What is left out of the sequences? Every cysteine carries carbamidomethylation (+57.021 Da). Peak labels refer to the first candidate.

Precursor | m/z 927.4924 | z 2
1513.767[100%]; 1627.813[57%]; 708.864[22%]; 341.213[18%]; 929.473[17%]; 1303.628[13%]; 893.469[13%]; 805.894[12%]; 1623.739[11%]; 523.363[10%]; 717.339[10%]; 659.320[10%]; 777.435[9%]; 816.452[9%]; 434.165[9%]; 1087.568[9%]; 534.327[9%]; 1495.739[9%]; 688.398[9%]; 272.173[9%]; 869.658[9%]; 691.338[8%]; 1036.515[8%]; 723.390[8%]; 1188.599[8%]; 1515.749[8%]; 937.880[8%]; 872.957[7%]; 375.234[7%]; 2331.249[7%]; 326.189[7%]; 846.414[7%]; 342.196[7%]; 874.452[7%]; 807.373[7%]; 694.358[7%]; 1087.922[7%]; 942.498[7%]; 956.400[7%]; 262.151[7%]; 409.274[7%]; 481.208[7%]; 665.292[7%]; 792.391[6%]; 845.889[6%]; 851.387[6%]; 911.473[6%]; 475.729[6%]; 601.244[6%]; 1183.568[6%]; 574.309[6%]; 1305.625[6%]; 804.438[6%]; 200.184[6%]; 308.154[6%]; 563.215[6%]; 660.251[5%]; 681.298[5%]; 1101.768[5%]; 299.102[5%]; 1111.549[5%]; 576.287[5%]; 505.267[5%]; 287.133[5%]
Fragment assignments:
262.151	y2
375.234	y3
688.398	y6
816.452	y7
1188.599	y10
1303.628	y11
708.864	y12²⁺
1513.767	y13
1627.813	y14
341.213	b3
723.390	b7
1495.739	y13-H2O
805.894	y14-NH3²⁺
534.327	b5-NH3
Best hit: ILNPLN[Deamidated]GWEQLAELSR
Certainty: confident, 99%
Mods: deamidation on N6
Chemical formula: C83H132N22O26
Matched intensity: 44%
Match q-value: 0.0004
Protein match: Napsin-A (Napsa, O09043)

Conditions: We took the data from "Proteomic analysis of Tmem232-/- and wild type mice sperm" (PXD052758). Organism(s): Mus musculus. Experimental condition: material: sperm from caudal epididymis; time: 8 weeks old; multiplexed genotypes: Tmem232 knockout and wild type. Digest: trypsin. Data acquired on timsTOF Pro. Fragments with a clear isotope pattern were recalculated as singly charged ions.